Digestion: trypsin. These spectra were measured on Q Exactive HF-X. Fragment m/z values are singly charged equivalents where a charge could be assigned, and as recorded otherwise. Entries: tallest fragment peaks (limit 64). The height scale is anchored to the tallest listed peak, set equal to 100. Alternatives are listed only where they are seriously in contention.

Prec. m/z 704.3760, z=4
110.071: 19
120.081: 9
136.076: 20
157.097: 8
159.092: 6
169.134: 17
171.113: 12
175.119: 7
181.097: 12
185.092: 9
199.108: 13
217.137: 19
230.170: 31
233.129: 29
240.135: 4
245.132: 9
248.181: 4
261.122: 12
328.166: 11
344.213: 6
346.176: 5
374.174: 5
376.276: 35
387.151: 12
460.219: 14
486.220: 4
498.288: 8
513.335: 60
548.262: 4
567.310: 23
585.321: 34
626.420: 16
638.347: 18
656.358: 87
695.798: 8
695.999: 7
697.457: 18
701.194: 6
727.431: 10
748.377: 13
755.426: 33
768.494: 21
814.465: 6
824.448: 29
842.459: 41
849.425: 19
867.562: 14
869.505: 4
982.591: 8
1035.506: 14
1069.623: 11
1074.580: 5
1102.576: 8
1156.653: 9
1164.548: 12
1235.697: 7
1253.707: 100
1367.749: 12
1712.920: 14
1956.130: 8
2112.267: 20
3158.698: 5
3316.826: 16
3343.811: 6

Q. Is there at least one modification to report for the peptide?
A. The answer is yes: a TMT 6/10/11-plex tag on the N-terminus and a TMT 6/10/11-plex tag on K24.

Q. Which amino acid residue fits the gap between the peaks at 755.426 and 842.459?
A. The separation is 87.033, consistent with serine (S) at residue mass 87.032.

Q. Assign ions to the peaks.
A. 110.071 [immonium H], 120.081 [immonium F], 136.076 [immonium Y], 157.097 [int(SP-28)], 171.113 [int(AV)], 181.097 [int(PT-18)], 185.092 [int(SP)], 199.108 [int(PT)], 230.170 [intact tag], 233.129 [int(PY-28)], 261.122 [int(PY)], 328.166 [int(PTF-18)], 344.213 [b(2)], 346.176 [int(PTF)], 376.276 [y(1)], 387.151 [int(PSSD)], 460.219 [int(PTFN)], 486.220 [int(PSSDV)], 498.288 [b(4)], 513.335 [y(2)], 567.310 [b(5)-18], 585.321 [b(5)], 626.420 [y(3)], 638.347 [b(6)-18], 656.358 [b(6)], 697.457 [y(4)], 727.431 [a(7)], 755.426 [b(7)], 768.494 [y(5)], 814.465 [a(8)], 824.448 [b(8)-18], 842.459 [b(8)], 867.562 [y(6)], 982.591 [y(7)], 1069.623 [y(8)], 1074.580 [a(10)], 1102.576 [b(10)], 1156.653 [y(9)], 1235.697 [y(10)-18], 1253.707 [y(10)], 1367.749 [y(11)], 1712.920 [y(14)]

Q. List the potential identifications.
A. [+229.1629]-GGPGSAVSPYPTFNPSSDVAALHK[+229.1629]
Est. probability: 0.99

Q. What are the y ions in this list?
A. y1, y2, y3, y4, y5, y6, y7, y8, y9, y10, y11 and y14.

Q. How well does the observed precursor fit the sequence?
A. Calculated m/z: 704.3761; error: -0.2 ppm.